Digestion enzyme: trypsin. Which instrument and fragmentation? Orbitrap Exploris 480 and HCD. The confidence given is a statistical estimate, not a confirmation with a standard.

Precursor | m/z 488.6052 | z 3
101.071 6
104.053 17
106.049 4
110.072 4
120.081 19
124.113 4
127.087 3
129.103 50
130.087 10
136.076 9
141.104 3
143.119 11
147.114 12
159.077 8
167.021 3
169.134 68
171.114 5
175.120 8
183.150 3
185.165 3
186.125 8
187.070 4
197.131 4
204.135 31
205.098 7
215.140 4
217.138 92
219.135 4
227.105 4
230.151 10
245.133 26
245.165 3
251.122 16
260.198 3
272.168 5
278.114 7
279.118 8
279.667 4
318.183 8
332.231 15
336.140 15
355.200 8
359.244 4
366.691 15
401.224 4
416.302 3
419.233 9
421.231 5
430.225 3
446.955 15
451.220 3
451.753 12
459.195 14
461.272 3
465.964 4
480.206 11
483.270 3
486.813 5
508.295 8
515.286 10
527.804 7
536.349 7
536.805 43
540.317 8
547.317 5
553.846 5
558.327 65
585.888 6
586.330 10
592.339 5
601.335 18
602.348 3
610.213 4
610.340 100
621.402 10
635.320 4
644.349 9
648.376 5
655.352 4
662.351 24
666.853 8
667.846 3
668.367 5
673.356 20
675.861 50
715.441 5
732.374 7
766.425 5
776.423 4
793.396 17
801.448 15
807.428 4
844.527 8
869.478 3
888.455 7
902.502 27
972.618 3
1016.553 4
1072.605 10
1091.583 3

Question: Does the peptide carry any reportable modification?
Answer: No, none.

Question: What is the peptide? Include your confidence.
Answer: IMFGLTKDPEKGK - almost certain, 99%

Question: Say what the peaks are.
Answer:
- immonium M, 104.05
- immonium F, 120.08
- y1-18, 129.10
- y1-17, 130.09
- int(GL-28), 143.12
- y1, 147.11
- int(GL), 171.11
- y2-18, 186.13
- int(LT-18), 197.13
- y2, 204.14
- int(FG), 205.10
- int(LT), 215.14
- a2, 217.14
- int(PE), 227.11
- int(TK), 230.15
- b2, 245.13
- int(MF-28), 251.12
- int(MF), 279.12
- y5^2, 279.67
- int(FGL), 318.18
- y3, 332.23
- int(MFG), 336.14
- int(PEK), 355.20
- int(FGLT), 419.23
- y8^2, 451.75
- y4, 461.27
- y9^2, 508.30
- y10-18^2, 527.80
- y10^2, 536.81
- y5-18, 540.32
- y5, 558.33
- y11-18^2, 601.34
- y11^2, 610.34
- y12-18^2, 666.85
- y6, 673.36
- y12^2, 675.86
- y7, 801.45
- y8, 902.50
- y10, 1072.61

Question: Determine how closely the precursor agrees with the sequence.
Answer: Taking 488.6024 as the calculated m/z, the error equals +5.7 ppm.